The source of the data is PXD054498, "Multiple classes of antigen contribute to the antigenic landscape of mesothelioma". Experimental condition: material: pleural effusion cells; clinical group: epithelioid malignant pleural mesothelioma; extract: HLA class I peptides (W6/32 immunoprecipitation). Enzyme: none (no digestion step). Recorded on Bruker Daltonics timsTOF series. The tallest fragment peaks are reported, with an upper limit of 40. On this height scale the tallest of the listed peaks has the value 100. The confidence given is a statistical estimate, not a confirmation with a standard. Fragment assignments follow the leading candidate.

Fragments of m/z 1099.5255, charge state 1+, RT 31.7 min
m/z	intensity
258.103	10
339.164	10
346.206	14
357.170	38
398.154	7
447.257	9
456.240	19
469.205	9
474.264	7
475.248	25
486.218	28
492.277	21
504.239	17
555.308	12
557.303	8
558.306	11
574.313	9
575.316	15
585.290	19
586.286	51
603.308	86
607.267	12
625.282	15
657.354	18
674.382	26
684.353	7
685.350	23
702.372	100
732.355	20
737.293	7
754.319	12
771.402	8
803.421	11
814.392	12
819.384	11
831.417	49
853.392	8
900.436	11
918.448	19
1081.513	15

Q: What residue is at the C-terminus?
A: Residue: tyrosine (Y).

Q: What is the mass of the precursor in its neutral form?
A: The neutral mass is 1098.518 Da, from (m/z − 1.00728) × 1.

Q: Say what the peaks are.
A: 398.154 [y3 +ESY], 625.282 [y5 +QV], 754.319 [y6 +E], 853.392 [y7 +V], 346.206 [b3 +FVV], 475.248 [b4 +E], 603.308 [b5 +Q], 702.372 [b6 +V], 831.417 [b7 +E], 918.448 [b8 +S], 607.267 [y5-H2O], 737.293 [y6-NH3], 585.290 [b5-H2O], 586.286 [b5-NH3], 684.353 [b6-H2O], 685.350 [b6-NH3], 814.392 [b7-NH3], 900.436 [b8-H2O], 447.257 [a4], 575.316 [a5], 674.382 [a6], 803.421 [a7], 1081.513 [prec-H2O], 258.103 [int EQ], 339.164 [int VEQ-H2O], 357.170 [int VEQ], 456.240 [int VVEQ], 486.218 [int EQVE]

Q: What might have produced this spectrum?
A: FVVEQVESY, firm

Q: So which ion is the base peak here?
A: That peak, m/z 702.372, is b6: the first 6 residues (FVVEQV), charge 1+.

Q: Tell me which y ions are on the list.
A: y3, y5, y6 and y7.

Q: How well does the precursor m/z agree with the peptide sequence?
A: The expected m/z is 1099.5306, making the error -4.7 ppm.